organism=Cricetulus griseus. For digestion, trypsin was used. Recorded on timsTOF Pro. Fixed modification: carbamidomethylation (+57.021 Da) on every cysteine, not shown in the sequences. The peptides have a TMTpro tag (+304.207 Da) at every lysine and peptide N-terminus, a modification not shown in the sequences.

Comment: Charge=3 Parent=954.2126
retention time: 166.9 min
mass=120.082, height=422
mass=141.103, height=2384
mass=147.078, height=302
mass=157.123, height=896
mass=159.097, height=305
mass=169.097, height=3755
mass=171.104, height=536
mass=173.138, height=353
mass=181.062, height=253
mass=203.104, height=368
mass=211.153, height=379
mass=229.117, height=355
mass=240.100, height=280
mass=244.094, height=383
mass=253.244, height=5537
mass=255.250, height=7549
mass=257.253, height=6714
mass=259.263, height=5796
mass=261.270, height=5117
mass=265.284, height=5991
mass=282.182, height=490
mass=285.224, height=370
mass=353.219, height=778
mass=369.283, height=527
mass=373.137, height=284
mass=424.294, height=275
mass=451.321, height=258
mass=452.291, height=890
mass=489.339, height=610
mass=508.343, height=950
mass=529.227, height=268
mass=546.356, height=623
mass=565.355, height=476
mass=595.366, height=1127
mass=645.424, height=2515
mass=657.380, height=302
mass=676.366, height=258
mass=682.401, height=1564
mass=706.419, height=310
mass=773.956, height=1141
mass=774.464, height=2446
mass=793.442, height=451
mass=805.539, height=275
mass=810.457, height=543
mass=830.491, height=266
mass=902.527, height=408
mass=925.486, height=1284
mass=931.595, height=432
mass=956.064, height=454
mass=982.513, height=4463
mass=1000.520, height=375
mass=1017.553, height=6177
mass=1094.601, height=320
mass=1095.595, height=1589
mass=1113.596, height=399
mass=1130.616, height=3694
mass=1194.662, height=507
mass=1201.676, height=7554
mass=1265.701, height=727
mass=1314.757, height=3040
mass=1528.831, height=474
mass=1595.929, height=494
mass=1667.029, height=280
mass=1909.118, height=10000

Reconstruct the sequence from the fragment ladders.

The precursor is at m/z 954.2126, its charge is 3+, and its neutral mass is 2859.616 Da.

y series, C-terminal end first, starting from the mass of water plus a proton (19.018):
y1 451.321: +432.303 = K(+304.21)
y2 508.343: +57.022 = G
y3 595.366: +87.023 = S
y4 682.401: +87.035 = S
y5 810.457: +128.056 = Q
y6 925.486: +115.029 = D
y7 982.513: +57.027 = G
y8 1095.595: +113.082 = L/I
y9 1194.662: +99.067 = V
y10 1265.701: +71.039 = A
Going from the last y ion to the whole peptide (MH+): 1594.92 = a gap, left open

Stepping through the b ions from the N-terminus, beginning from a proton (1.007):
b2 489.339: +488.332 = a gap that fits A + L/I, after taking off the terminal +304.21 (order open)
b3 546.356: +57.017 = G
b4 645.424: +99.068 = V
b5 774.464: +129.040 = E
b6 902.527: +128.063 = Q
b7 1017.553: +115.026 = D
b9 1201.676: +184.123 = a gap that fits A + L/I (order open)
b10 1314.757: +113.081 = L/I
b? 1595.929: +281.172 = a gap, left open

That gives [488.332]GVEQD[184.123]L[281.172]AVLGDQSSGK; these steps do not settle the rest. Read L as L or I.

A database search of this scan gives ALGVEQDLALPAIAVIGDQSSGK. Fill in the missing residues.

[TMTpro]-AL weighs 488.328, for the gap of 488.332.
LA weighs 184.121, for the gap of 184.123.
PAI weighs 281.174, for the gap of 281.172.
Peptide mass: 2859.620 Da (calculated).

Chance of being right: 99%
Fragment assignments: {"282.18": "int ALP", "353.22": "int ALPA", "373.14": "int EQD", "451.32": "y1", "489.34": "b2", "508.34": "y2", "546.36": "b3", "595.37": "y3", "645.42": "b4", "682.40": "y4", "773.96": "y13^2", "774.46": "b5", "793.44": "y5-NH3", "810.46": "y5", "830.49": "y14^2", "902.53": "b6", "925.49": "y6", "982.51": "y7", "1000.52": "b7-NH3", "1017.55": "b7", "1095.60": "y8", "1113.60": "b8-NH3", "1130.62": "b8", "1194.66": "y9", "1201.68": "b9", "1265.70": "y10", "1314.76": "b10", "1595.93": "b13"}